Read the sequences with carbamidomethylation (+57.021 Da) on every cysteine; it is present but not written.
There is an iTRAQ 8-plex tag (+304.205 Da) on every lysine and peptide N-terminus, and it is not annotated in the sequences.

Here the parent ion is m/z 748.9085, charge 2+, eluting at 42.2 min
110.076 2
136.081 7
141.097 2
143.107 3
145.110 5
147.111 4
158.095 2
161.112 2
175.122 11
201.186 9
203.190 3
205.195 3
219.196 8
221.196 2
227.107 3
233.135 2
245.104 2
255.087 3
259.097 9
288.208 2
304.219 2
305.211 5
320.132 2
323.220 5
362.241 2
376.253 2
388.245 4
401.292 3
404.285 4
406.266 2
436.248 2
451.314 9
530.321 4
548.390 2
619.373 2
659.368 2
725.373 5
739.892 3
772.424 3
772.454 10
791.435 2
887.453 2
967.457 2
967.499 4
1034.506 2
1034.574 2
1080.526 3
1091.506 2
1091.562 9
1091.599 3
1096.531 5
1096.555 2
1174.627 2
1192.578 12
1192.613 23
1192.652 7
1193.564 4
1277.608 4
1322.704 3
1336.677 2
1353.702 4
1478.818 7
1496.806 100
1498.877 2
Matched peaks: y_1 175.12; y_6 772.45; y_9 1091.56; b_4 725.37; cleaved tag 305.21; b_6 967.50; y_4 530.32; b_9 1322.70; y_3 401.29; b_1 406.27; y_1-NH3 158.10; b_7 1096.56; y_2 288.21; y_5 659.37
Candidates:
1) TGFDLEEILR 99%
Modifications: only the fixed ones
Intensity explained: 17%
Cleavages seen: 7 of 9
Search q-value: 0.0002
Protein's organism: Arachis hypogaea
Stretches of unproven order: G2-D4

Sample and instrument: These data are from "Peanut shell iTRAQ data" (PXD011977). Organism of origin: Arachis hypogaea. Recorded for this sample: run type: fraction series; material: shell; extract: high-pH reversed-phase peptide fraction; itraq channels: mixed treatment conditions. Digestion was done with trypsin. Spectrometer: TripleTOF 5600.